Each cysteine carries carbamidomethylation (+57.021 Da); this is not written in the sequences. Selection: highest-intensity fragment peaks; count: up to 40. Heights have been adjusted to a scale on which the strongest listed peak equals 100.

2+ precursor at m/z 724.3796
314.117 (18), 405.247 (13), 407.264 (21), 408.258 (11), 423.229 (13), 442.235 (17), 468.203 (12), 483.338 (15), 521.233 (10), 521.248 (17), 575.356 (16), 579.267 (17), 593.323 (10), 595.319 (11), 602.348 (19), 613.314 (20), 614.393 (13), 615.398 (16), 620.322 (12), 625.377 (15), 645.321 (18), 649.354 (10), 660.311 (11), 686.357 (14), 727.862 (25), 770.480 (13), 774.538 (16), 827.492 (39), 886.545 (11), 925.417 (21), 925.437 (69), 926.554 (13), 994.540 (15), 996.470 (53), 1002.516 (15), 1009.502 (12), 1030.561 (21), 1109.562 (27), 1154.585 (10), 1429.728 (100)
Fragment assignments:
423.229 → y(3) +FEK
925.437 → y(7)
996.470 → y(8) +A
1109.562 → y(9) +I
1154.585 → b(10)-H2O
Shortlist:
* QPIIAEMELFEK, fairly high, 90%
Matched intensity: 21%
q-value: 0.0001
Stretches of unproven order: Q1-I3, E6-L9, F10-K12

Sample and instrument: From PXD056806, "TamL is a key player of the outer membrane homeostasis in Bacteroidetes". The sample was prepared from Flavobacterium johnsoniae. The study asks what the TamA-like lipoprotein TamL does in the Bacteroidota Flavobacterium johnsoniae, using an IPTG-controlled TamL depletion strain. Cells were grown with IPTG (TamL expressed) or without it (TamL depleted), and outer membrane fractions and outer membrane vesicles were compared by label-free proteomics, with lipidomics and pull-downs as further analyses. The sample: medium: CYE medium. Digestion: trypsin. What were the spectra measured on? timsTOF Pro.